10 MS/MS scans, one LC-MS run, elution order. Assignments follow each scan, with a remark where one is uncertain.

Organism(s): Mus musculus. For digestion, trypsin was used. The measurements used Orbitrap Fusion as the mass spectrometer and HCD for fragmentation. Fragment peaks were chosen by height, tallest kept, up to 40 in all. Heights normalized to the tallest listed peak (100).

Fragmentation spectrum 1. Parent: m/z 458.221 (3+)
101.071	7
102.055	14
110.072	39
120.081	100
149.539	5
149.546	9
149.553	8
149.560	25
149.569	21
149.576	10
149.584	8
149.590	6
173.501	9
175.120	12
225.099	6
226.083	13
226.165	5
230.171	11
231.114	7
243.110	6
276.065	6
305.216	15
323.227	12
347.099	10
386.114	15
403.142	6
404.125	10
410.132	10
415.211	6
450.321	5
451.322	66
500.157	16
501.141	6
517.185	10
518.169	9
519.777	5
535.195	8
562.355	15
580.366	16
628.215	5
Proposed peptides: {"QNC[+57.0215]DQFEK[+304.2071]": "high"}
Chemical formula: C51[13C]7H90N14[15N]2O20S | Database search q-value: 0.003 | Precursor neutral mass: 1371.641 Da
Interpreted peaks:
a1 101.07
immonium E 102.06
immonium F 120.08
b2-H2O 225.10
b2-NH3 226.08
y1^2 226.17
b2 243.11
int. C[+57.0215]D 276.07
whole tag 305.22
b3-NH3 386.11
b3 403.14
int. C[+57.0215]DQ 404.13
y1 451.32
b4-H2O 500.16
b4-NH3 501.14
b4 518.17
y2-H2O 562.36
y2 580.37
b5-H2O 628.22

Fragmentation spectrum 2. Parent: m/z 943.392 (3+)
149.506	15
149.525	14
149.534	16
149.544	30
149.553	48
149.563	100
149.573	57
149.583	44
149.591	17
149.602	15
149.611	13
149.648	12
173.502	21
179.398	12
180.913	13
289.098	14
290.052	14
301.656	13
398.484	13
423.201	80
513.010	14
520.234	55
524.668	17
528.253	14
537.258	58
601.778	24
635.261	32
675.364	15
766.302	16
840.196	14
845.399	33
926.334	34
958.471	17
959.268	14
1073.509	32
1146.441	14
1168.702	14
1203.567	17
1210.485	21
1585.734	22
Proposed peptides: {"[+304.2071]-HC[+57.0215]QDIDEC[+57.0215]QQGNLC[+57.0215]MN[+0.9840]GQC[+57.0215]R": "high"}
Chemical formula: C102[13C]7H175N35[15N]2O41S5 | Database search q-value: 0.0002 | Precursor neutral mass: 2827.154 Da
Interpreted peaks:
int. C[+57.0215]Q 289.10
b2^2 301.66
b4^2 423.20
y4 520.23
b6-H2O^2 528.25
b6^2 537.26
b7^2 601.78
y5 635.26
y6 766.30
b4 845.40
y7 926.33
b6 1073.51
y10 1210.49

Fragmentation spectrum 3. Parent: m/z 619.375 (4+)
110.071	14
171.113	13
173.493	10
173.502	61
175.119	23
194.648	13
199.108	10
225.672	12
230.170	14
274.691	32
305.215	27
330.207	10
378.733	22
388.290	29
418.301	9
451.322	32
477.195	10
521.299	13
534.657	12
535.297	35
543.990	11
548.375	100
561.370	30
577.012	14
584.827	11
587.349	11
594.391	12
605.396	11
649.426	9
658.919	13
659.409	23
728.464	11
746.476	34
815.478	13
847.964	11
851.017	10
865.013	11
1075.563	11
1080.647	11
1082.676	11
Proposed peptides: {"K[+304.2071]QPPK[+304.2071]EPSEVPTPK[+304.2071]": "medium", "[+304.2071]-KQPPK[+304.2071]EPSEVPTPK[+304.2071]": "very low"}
These differ only in where the modification sits.
Precursor neutral mass: 2473.471 Da
Interpreted peaks for the leading candidate:
int. PT-CO 171.11
int. PT 199.11
y2^2 274.69
whole tag 305.22
y1 451.32
b9^3 543.99
y2 548.38
b2 561.37
b10^3 577.01
b5^2 594.39
y3 649.43
b6^2 658.92
int. PK[+304.2071]E 659.41
y4-H2O 728.46
y4 746.48
b9^2 815.48
b10^2 865.01

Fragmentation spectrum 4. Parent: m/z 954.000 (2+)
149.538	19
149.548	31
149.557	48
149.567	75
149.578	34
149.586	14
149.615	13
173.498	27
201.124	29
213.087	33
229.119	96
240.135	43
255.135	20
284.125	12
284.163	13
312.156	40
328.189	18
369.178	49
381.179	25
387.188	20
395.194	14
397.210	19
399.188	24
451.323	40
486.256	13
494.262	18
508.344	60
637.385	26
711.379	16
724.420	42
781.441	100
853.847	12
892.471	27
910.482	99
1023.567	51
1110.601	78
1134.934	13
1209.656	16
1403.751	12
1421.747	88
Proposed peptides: {"VEVSAPDVSIEGSEGK[+304.2071]": "high"}
Chemical formula: C75[13C]7H136N18[15N]2O31 | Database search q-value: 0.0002 | Precursor neutral mass: 1905.985 Da
Interpreted peaks:
a2 201.12
int. PD 213.09
b2 229.12
int. APD 284.13
int. PDV 312.16
b3 328.19
int. EVSA 387.19
b4-H2O 397.21
int. PDVS 399.19
y1 451.32
b5 486.26
y2 508.34
y3 637.39
y11^2 711.38
y4 724.42
y5 781.44
y6-H2O 892.47
y6 910.48
y7 1023.57
y8 1110.60
y9 1209.66
y11-H2O 1403.75
y11 1421.75

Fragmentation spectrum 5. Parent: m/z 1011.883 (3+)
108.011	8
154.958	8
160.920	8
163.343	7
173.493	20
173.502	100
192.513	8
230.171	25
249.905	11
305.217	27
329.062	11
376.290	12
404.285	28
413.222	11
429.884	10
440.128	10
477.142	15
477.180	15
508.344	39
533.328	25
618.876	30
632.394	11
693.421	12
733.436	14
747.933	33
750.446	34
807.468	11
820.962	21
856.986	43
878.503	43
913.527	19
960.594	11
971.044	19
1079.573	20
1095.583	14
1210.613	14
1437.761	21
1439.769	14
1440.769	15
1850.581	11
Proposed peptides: {"[+304.2071]-VEVGK[+304.2071]DQEFAIDTN[+0.9840]GAGGQGK[+304.2071]": "low", "[+304.2071]-VEVGK[+304.2071]DQ[+0.9840]EFAIDTNGAGGQGK[+304.2071]": "very low"}
These differ only in where the modification sits.
Precursor neutral mass: 3032.627 Da
Interpreted peaks for the leading candidate:
whole tag 305.22
a1 376.29
b1 404.29
y2 508.34
b2 533.33
b6^2 618.88
b3 632.39
y4 693.42
y5 750.45
b9^2 820.96
y7 878.50

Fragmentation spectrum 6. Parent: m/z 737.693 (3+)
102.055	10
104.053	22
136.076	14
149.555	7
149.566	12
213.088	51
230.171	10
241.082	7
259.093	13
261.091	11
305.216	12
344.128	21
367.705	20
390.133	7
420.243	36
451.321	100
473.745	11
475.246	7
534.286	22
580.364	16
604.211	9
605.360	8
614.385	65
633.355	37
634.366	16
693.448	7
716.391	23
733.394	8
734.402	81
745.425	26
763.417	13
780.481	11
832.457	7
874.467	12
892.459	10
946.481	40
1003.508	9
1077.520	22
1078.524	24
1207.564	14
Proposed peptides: {"[+304.2071]-N[+0.9840]NVTPDMMEEMYK[+304.2071]": "fairly high"}
Chemical formula: C82[13C]14H153N17[15N]4O31S3 | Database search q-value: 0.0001 | Precursor neutral mass: 2210.057 Da
Interpreted peaks:
immonium E 102.06
immonium M 104.05
immonium Y 136.08
int. PD 213.09
int. EE-H2O 241.08
int. EE 259.09
int. ME 261.09
whole tag 305.22
int. PDM 344.13
int. MEE 390.13
b1 420.24
y1 451.32
b2 534.29
int. PDMME 604.21
a3 605.36
y2 614.39
b3 633.36
b4-H2O 716.39
b4 734.40
y3 745.43
y4 874.47
b6 946.48
y5 1003.51
b7 1077.52
b7 isotope 1078.52

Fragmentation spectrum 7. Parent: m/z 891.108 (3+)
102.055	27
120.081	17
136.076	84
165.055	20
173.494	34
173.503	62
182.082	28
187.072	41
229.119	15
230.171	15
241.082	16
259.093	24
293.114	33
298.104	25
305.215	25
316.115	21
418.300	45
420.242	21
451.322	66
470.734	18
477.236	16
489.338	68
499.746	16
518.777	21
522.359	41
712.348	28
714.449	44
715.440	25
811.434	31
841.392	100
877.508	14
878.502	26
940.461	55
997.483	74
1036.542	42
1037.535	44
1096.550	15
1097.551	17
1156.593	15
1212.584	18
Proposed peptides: {"[+304.2071]-IAPQ[+0.9840]YYDMSNFPQC[+57.0215]EAK[+304.2071]": "very low", "[+304.2071]-IAPQYYDMSNFPQC[+57.0215]EAK[+304.2071] via the M+1 peak": "very low", "[+304.2071]-IAPQYYDMSN[+0.9840]FPQC[+57.0215]EAK[+304.2071]": "very low"}
Precursor neutral mass: 2670.302 Da
Interpreted peaks for the leading candidate:
immonium E 102.06
immonium F 120.08
immonium Y 136.08
whole tag 305.22
b1 418.30
y1 451.32
b2 489.34
y6^2 518.78
y2 522.36
b4 715.44
y4 811.43
b5 878.50
y6 1036.54
b7 1156.59

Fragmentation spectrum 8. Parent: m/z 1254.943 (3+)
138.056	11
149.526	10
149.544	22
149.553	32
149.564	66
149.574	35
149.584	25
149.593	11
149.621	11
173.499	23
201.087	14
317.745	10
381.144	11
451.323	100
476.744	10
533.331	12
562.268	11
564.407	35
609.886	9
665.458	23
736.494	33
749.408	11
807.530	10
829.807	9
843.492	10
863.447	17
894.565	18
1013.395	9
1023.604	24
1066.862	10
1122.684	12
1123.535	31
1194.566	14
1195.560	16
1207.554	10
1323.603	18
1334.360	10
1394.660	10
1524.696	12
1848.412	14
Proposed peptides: {"[+304.2071]-EVSENMEAEAENQAESQTAEGTVESAATIK[+304.2071] via the M+1 peak": "fairly high", "[+304.2071]-EVSENMEAEAEN[+0.9840]QAESQTAEGTVESAATIK[+304.2071]": "very low"}
The extra dalton could be deamidation or an isotope peak.
Chemical formula: C142[13C]14H255N37[15N]4O63S | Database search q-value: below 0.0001 | Precursor neutral mass: 3761.807 Da (M+1 peak)
Interpreted peaks for the leading candidate:
int. EA 201.09
y1 451.32
b2 533.33
y2 564.41
y3 665.46
y4 736.49
b4 749.41
y5 807.53
b5 863.45
y6 894.57
y7 1023.60
y8 1122.68
b7 1123.54
b8 1194.57
b8 isotope 1195.56
b9 1323.60
b10 1394.66

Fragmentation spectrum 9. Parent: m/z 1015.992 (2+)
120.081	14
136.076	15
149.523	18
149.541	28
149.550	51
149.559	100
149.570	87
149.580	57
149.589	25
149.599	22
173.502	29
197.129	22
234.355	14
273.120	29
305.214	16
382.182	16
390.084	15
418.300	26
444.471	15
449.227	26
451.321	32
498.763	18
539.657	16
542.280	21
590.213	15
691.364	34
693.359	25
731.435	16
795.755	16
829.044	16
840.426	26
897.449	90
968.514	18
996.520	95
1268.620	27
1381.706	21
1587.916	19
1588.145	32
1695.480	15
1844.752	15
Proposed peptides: {"[+304.2071]-LC[+57.0215]DFGVSGQLIDSMAN": "fairly high"}
Chemical formula: C80[13C]7H140N20[15N]2O29S2 | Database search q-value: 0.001 | Precursor neutral mass: 2029.969 Da
Interpreted peaks:
immonium F 120.08
int. SGQ 273.12
whole tag 305.21
b1 418.30
b3 693.36
b4 840.43
b5 897.45
b6 996.52
b9 1268.62
b10 1381.71

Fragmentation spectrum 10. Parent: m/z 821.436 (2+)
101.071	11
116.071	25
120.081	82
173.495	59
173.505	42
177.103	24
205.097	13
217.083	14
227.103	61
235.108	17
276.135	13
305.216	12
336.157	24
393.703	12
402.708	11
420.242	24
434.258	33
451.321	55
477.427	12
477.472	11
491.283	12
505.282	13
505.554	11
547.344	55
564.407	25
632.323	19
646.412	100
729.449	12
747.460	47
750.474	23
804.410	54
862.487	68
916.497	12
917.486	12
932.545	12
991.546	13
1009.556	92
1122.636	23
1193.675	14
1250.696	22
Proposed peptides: {"[+304.2071]-EIVTN[+0.9840]FLAGFEP": "high"}
Chemical formula: C71[13C]7H117N13[15N]2O23 | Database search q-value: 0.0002 | Precursor neutral mass: 1640.857 Da
Interpreted peaks:
y1 116.07
immonium F 120.08
int. GF-CO 177.10
int. GF 205.10
int. TN[+0.9840] 217.08
y2-H2O 227.10
int. AGF 276.14
whole tag 305.22
b1 434.26
b2 547.34
b3 646.41
b4-H2O 729.45
b4 747.46
b5 862.49
b6-H2O 991.55
b6 1009.56
b7 1122.64
b8 1193.68
b9 1250.70